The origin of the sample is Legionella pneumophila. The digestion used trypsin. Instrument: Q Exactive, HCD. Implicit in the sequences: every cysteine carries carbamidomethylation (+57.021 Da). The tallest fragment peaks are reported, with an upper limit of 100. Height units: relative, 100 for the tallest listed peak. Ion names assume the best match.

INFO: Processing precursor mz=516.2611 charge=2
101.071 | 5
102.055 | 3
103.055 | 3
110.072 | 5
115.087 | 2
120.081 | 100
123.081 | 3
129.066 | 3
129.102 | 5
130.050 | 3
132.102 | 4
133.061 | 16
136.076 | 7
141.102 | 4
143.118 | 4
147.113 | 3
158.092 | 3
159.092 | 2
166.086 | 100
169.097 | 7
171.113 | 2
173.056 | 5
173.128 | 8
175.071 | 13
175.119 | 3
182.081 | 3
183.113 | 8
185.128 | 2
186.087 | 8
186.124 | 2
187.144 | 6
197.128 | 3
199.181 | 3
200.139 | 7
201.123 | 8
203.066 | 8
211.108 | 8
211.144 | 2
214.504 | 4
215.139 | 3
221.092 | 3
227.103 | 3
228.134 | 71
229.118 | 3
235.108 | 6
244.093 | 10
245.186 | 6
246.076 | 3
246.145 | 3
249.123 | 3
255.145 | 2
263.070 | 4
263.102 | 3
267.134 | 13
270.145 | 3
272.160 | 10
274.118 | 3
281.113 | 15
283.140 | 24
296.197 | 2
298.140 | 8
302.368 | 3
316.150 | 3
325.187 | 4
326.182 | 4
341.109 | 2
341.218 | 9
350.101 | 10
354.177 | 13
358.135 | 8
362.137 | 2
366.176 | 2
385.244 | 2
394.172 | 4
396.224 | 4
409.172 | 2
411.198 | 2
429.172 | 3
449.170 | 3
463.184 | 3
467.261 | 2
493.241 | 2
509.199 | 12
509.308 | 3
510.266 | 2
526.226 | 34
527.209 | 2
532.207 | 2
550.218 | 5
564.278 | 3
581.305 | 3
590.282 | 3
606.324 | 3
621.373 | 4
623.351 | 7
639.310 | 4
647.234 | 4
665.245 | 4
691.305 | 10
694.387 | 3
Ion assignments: y1 +F (166.086), y2 +D (281.113), y4 +AG (409.172), y7 +PAN (691.305), b2 +IN (228.134), b3 +I (341.218), b5 +PA (509.308), b6 +N (623.351), b7 +A (694.387), y2-H2O (263.102), b2-NH3 (211.108), b6-NH3 (606.324), a2 (200.139), internal-AG-CO (101.071), internal-AG (129.066), internal-PA-CO (141.102), internal-AN-CO (158.092), internal-PA (169.097), internal-GD (173.056), internal-AN (186.087), internal-IP (211.144), internal-AGD (244.093), internal-PAN (283.140), internal-NIP (325.187), internal-PANA (354.177), internal-NAGD (358.135), internal-NIPA (396.224), internal-PANAG (411.198), internal-PANAGD (526.226), immonium F (120.081)
Possible sequences: {"INIPANAGDF": "high"}
PTMs: none; Theoretical neutral mass: 1030.5084 Da; Precursor mass error: -0.7 ppm; Share of listed intensity explained: 61%